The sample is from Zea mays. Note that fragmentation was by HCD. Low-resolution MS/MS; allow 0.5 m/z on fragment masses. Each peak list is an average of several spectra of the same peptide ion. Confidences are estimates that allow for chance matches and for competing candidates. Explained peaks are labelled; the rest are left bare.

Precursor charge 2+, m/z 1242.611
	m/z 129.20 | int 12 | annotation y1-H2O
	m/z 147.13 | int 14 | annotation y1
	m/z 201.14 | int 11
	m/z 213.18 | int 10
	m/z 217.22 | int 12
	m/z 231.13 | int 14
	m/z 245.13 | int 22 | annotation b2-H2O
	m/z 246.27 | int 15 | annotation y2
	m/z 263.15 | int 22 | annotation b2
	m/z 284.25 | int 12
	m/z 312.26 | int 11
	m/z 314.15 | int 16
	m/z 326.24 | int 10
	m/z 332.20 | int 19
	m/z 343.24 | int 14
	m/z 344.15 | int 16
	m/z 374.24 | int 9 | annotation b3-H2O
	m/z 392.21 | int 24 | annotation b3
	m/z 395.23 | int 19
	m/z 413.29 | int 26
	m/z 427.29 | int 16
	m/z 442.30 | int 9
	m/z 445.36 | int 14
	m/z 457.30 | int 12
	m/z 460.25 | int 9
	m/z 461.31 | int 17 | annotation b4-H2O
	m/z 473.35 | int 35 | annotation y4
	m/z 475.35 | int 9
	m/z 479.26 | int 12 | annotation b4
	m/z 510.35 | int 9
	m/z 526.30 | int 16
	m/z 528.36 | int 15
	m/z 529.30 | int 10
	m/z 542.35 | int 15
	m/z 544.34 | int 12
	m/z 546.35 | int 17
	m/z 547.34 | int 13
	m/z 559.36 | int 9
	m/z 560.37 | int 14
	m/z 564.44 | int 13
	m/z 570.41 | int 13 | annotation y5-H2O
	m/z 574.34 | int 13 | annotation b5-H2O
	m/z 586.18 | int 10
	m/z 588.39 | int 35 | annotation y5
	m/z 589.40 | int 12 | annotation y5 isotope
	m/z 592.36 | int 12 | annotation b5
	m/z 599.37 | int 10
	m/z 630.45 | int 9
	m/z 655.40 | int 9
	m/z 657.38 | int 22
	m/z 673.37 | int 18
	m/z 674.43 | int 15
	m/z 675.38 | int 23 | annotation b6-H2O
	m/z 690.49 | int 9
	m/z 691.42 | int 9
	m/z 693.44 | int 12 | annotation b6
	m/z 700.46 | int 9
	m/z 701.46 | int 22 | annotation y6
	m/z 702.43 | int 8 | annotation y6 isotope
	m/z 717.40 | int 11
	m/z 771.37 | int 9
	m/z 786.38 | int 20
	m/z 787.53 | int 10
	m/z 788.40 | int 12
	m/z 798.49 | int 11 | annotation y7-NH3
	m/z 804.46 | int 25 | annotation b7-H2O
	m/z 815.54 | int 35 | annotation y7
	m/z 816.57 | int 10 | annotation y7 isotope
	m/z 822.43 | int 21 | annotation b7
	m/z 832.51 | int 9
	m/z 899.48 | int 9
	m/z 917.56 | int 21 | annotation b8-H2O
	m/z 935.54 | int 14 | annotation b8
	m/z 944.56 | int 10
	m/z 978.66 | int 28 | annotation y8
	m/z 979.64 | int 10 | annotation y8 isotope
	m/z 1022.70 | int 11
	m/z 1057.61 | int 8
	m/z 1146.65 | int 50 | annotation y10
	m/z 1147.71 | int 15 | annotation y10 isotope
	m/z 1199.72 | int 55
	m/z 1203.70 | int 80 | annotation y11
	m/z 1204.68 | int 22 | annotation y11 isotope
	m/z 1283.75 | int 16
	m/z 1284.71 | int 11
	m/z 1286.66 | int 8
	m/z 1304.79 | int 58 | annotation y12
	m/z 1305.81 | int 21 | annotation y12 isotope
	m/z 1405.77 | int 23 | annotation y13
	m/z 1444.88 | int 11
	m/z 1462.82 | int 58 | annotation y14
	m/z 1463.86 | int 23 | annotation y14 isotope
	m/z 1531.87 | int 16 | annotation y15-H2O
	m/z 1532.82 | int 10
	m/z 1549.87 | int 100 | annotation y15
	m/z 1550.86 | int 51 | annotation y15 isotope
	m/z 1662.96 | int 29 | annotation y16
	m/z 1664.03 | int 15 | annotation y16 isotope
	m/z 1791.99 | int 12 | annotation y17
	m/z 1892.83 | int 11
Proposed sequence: FDESLTEISGTTGPAYNIDNLVK (confident)
Mods: none | Formula: C109H170N26O40 | Explained intensity: 59% | Order not fixed by the main ion series: F1-D2, P14-A15, N20-L21